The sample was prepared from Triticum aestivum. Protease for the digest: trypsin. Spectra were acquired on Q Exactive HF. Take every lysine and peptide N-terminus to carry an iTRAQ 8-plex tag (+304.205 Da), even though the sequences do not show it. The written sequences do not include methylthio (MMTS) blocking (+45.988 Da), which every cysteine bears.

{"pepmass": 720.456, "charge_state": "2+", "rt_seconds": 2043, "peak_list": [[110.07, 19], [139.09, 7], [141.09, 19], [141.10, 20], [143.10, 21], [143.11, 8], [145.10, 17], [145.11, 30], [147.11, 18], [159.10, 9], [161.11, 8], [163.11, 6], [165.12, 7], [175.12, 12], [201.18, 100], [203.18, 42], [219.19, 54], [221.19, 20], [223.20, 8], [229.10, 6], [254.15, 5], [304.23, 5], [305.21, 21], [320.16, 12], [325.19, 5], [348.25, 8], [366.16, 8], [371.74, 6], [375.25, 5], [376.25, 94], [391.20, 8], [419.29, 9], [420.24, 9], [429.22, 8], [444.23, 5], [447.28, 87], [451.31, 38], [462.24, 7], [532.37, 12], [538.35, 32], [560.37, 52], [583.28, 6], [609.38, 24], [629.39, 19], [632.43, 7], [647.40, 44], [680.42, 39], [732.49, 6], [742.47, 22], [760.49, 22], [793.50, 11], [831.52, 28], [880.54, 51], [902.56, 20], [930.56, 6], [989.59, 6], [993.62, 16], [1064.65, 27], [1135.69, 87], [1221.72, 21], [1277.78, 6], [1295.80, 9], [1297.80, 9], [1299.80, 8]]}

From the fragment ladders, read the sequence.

Precursor m/z 720.456, charge 2+, neutral mass 1438.897 Da.

The y ladder begins at 19.018 (water plus a proton) and is read from the C-terminus:
y1 451.31: +432.29 = K(+304.21)
y2 538.35: +87.04 = S
y3 609.38: +71.03 = A
y4 680.42: +71.04 = A
y5 793.50: +113.08 = L/I
y6 880.54: +87.04 = S
y7 993.62: +113.08 = L/I
y8 1064.65: +71.03 = A
Subtract the last y ion from the whole peptide (MH+): 375.25 = A with the terminal +304.21

b series, N-terminal end first, starting from the mass of a proton (1.007):
b1 376.25: +375.24 = A with the terminal +304.21
b2 447.28: +71.03 = A
b3 560.37: +113.09 = L/I
b4 647.40: +87.03 = S
b5 760.49: +113.09 = L/I
b6 831.52: +71.03 = A
b7 902.56: +71.04 = A
b8 989.59: +87.03 = S
The gap from the last b ion to the whole peptide (MH+, less water) is 432.30, which corresponds to K(+304.21)

Spectrum assigned to AAISIAASK (calc. 1438.897 Da). The ladders do not distinguish L from I.

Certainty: near certain, 99%
Annotated peaks: 305.21 -> whole tag, 348.25 -> a1, 376.25 -> b1, 419.29 -> a2, 447.28 -> b2, 451.31 -> y1, 532.37 -> a3, 538.35 -> y2, 560.37 -> b3, 609.38 -> y3, 629.39 -> b4-18, 647.40 -> b4, 680.42 -> y4, 732.49 -> a5, 742.47 -> b5-18, 760.49 -> b5, 793.50 -> y5, 831.52 -> b6, 880.54 -> y6, 902.56 -> b7, 989.59 -> b8, 993.62 -> y7, 1064.65 -> y8